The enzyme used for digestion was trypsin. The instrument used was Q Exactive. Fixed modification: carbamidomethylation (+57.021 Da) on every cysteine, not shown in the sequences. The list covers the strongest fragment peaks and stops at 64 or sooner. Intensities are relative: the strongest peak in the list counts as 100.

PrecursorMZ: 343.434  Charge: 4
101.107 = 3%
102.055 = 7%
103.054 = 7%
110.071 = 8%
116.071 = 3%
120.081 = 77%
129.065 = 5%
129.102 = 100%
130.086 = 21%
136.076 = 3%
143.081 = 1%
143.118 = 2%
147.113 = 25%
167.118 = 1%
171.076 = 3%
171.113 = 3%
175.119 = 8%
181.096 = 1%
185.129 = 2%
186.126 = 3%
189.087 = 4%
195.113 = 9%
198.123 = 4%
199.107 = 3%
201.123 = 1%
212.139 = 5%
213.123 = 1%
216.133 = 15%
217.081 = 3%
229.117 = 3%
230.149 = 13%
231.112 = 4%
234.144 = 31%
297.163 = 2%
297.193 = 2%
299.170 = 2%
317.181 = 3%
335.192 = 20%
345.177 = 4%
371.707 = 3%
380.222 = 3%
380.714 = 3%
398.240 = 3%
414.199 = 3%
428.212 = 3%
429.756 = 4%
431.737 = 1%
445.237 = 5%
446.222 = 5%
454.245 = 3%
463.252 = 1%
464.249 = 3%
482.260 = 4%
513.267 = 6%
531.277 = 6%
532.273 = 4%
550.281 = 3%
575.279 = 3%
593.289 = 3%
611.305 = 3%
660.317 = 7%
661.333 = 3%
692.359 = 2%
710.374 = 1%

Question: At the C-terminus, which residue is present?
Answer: Residue: lysine (K).

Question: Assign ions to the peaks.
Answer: 147.113 = y1 +K, 234.144 = y2 +S, 335.192 = y3 +T, 482.260 = y4 +F, 611.305 = y5 +E, 710.374 = y6 +V, 463.252 = y8++ +SK, 230.149 = b2 +TK, 446.222 = b4 +TD, 380.714 = b7++ +SKV, 445.237 = b8++ +E, 297.163 = b8+++, 129.102 = y1-H2O, 130.086 = y1-NH3, 216.133 = y2-H2O, 317.181 = y3-H2O, 464.249 = y4-H2O, 593.289 = y5-H2O, 692.359 = y6-H2O, 454.245 = y8-H2O++, 212.139 = b2-H2O, 213.123 = b2-NH3, 428.212 = b4-H2O, 371.707 = b7-H2O++, 171.076 = internal-TS-H2O, 189.087 = internal-TS, 201.123 = internal-VE-CO, 217.081 = internal-TD, 229.117 = internal-VE, 345.177 = internal-KTD, 101.107 = imm K, 102.055 = imm E, 120.081 = imm F

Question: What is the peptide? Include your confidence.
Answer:
1) TKTDSKVEFTSK - 0.99

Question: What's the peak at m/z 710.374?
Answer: The peak at m/z 710.374 is assigned to y6, which represents the last 6 residues (VEFTSK), charge 1+.

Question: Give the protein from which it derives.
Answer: VDAC2 (MEDL_32492, A0A8S3SPQ5), residues 71 to 82.